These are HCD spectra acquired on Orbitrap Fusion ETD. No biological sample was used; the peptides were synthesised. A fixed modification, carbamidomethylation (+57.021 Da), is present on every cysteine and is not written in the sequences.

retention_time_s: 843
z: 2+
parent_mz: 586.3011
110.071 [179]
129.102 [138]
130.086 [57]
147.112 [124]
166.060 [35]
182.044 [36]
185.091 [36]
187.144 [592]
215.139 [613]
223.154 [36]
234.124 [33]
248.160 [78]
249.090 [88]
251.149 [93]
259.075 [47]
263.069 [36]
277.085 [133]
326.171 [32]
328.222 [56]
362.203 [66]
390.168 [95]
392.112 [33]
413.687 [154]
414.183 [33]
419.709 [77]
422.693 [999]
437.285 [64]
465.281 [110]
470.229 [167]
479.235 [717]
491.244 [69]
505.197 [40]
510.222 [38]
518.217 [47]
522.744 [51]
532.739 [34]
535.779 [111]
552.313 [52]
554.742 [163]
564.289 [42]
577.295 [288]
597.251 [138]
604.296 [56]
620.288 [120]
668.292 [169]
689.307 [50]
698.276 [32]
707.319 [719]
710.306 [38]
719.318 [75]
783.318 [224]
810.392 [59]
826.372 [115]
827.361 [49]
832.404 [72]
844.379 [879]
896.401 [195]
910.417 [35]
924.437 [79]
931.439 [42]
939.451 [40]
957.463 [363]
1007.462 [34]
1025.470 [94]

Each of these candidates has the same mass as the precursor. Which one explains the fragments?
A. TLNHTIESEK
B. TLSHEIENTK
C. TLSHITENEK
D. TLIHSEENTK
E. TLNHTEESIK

Option D, TLIHSEENTK.

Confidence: near certain, 99%
Peaks accounted for:
y1	147.112
y2	248.160
y3	362.203
y4	491.244
y5	620.288
y6	707.319
y7	844.379
y7²⁺	422.693
y8	957.463
y8²⁺	479.235
y9²⁺	535.779
b2	215.139
b3	328.222
b4	465.281
b5	552.313
b7	810.392
b8	924.437
y1-H2O	129.102
y1-NH3	130.086
y6-H2O	689.307
y7-H2O	826.372
y7-H2O²⁺	413.687
y7-NH3²⁺	414.183
y8-H2O	939.451
y8-H2O²⁺	470.229
a2	187.144
a4	437.285
prec-H2O²⁺	577.295
internal IH-CO	223.154
internal IH	251.149
H immonium	110.071